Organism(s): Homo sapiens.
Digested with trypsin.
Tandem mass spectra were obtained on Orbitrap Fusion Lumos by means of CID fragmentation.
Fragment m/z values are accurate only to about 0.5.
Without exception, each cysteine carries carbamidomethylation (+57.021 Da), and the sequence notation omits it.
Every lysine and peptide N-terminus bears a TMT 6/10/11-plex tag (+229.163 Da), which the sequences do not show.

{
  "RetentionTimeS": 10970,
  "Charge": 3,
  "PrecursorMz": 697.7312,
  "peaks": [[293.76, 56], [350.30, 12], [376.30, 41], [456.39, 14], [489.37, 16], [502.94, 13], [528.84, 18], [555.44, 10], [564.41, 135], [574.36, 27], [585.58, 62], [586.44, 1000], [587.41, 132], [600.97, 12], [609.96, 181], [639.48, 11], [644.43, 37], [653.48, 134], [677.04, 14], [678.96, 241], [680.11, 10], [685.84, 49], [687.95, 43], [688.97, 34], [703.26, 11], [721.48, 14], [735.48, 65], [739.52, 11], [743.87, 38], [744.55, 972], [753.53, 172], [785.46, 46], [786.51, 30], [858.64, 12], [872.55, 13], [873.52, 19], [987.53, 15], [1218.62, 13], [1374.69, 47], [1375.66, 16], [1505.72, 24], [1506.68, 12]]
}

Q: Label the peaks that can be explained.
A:
y1 376.30
y2 489.37
y3 586.44
y3 2+ 293.76
y6 873.52
b5 785.46
b6 872.55
b7 987.53
b8 2+ 574.36
b9 1218.62
b9 2+ 609.96
b10 2+ 653.48
b12 1505.72
b12 2+ 753.53
b11-H2O 1374.69
b11-H2O 2+ 687.95
b12-H2O 2+ 744.55
y3 iso1 587.41
b11-H2O iso1 1375.66

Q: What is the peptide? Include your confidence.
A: LIESLSDCASSLPIK
Match confidence: 99%

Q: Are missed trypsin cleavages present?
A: No.

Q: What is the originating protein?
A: Coiled-coil domain-containing protein R3HCC1L (R3HCC1L, Q7Z5L2), residues 462 to 476.

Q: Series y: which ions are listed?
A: y1, y2, y3 and y6.